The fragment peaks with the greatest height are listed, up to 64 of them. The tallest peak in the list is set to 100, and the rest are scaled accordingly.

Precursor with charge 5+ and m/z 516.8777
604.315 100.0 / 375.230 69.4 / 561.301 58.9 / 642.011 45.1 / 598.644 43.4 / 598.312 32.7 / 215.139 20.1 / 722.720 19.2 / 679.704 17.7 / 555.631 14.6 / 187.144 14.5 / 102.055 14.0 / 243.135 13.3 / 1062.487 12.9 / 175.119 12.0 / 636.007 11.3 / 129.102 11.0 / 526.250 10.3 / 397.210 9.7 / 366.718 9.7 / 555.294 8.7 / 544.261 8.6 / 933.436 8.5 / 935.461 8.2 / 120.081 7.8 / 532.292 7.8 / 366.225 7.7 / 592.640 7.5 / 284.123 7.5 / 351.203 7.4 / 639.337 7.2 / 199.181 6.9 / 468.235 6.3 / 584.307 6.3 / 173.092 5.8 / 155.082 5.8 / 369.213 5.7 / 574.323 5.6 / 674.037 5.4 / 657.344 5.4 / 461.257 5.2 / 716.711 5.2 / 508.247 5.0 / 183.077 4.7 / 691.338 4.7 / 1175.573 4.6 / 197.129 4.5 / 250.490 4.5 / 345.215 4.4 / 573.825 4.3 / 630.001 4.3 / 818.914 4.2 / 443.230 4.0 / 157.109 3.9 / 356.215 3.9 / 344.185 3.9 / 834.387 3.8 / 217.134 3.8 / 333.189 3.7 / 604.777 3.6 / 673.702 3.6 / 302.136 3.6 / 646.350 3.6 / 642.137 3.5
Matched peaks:
y1	175.119
y5++	375.230
y5+++	250.490
y7++	461.257
y10++	646.350
y12+++	532.292
y13+++	561.301
y14+++	604.315
y15+++	642.011
y16+++	679.704
y17+++	722.720
b3	302.136
b5	544.261
b6	657.344
y1-H2O	157.109
y5-NH3++	366.718
b2-H2O	183.077
b3-H2O	284.123
b4-H2O	397.210
b5-H2O	526.250
b6-H2O	639.337
a1	102.055
a2	173.092
int. TL-CO	187.144
int. TL-H2O	197.129
int. TL	215.139
int. LE	243.135
int. TLE	344.185
int. LEL	356.215
imm(F)	120.081
Peptide call: EATLELLESFREQLGDVRYRR
Match confidence: 99%
Mods: none
Formula: C112H182N34O36
Calculated monoisotopic mass: 2579.3456 Da
Precursor error: +2.5 ppm
Explained intensity: 64%
Bonds covered: 11 of 20
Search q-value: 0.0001
From protein: Galactokinase (Amuc_0969, B2UQR6)
Location: 249-269
Taxon: Akkermansia muciniphila
Precursor neutral mass: 2579.352 Da

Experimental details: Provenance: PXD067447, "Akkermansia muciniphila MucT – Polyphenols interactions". Organism: Akkermansia muciniphila ATCC BAA-835. Sample conditions: strain: MucT (ATCC BAA-835); material: cells; medium: basal medium; treatment: vehicle control; time: 21 h. The proteins underwent trypsin digestion. Setup: Orbitrap Exploris 480, HCD.